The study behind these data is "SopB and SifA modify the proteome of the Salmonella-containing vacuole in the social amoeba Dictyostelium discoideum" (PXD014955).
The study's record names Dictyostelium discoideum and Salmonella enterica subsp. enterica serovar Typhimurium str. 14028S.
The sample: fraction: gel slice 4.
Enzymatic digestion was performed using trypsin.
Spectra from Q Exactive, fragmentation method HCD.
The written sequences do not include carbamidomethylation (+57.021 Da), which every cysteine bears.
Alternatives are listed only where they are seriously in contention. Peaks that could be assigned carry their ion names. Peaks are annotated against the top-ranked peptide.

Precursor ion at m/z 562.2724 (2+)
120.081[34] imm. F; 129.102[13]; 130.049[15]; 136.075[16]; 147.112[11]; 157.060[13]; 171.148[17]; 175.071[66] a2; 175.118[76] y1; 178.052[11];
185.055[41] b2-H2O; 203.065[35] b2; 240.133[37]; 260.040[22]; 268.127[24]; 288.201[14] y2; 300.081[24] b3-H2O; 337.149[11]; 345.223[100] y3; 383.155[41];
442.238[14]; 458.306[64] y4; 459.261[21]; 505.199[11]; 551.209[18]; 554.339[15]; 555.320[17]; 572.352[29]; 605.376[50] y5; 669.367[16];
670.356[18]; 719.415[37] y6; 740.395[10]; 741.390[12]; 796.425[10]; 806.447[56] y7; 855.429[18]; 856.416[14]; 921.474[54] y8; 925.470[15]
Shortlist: {"DSDSNFLGIR": 0.99}
Modified residues: none
Intensity explained: 58%
Protein's organism: Dictyostelium discoideum
Observed mass: 1122.530 Da
Residues whose order the peaks leave open: D1-S2